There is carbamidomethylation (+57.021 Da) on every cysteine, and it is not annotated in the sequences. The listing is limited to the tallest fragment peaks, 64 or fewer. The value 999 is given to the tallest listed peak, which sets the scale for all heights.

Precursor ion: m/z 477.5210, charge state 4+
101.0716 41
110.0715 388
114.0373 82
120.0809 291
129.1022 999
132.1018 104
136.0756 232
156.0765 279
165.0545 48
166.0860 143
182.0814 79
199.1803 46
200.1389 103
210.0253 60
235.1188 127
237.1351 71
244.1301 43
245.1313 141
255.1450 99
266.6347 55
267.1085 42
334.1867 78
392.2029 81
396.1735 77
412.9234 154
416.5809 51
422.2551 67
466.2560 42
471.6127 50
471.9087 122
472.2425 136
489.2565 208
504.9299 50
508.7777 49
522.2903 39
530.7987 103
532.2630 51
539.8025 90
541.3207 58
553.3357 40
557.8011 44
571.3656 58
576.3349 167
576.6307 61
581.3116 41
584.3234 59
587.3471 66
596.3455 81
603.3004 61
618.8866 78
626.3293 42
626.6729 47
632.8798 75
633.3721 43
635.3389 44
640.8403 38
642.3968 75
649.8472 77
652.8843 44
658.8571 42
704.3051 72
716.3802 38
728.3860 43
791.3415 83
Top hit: AKNSKPIHTTILNPHVH (confident, 99%)
Modified residues: none; Chemical formula: C85H139N27O23; Calculated mass: 1906.0537 Da; Precursor error: +0.6 ppm; Share of listed intensity explained: 29%; Source protein: Calcium/calmodulin-dependent protein kinase type II subunit beta (CAMK2B, Q13554); Residues: 592-608; Taxon: Homo sapiens; Precursor neutral mass: 1906.055 Da
Peaks accounted for: 156.0765 = y1 | 255.1450 = y2 | 392.2029 = y3 | 489.2565 = y4 | 245.1313 = y4++ | 603.3004 = y5 | 716.3802 = y6 | 200.1389 = b2 | 539.8025 = b10++ | 596.3455 = b11++ | 652.8843 = b12++ | 237.1351 = y2-H2O | 530.7987 = b10-H2O++ | 334.1867 = int. PHV | 110.0715 = imm H

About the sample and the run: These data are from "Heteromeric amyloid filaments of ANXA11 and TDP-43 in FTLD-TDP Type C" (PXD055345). The sample was obtained from Homo sapiens. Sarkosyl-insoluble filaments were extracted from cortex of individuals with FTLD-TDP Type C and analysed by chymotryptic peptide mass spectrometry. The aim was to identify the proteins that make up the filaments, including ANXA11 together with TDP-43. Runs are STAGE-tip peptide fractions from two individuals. Conditions of this sample: material: prefrontal cortex, sarkosyl-insoluble filament extract; clinical group: FTLD-TDP type C; extract: sarkosyl-insoluble, chymotrypsin digest; fraction: 3. The digesting enzyme was chymotrypsin. Acquisition: HCD on Q Exactive Plus.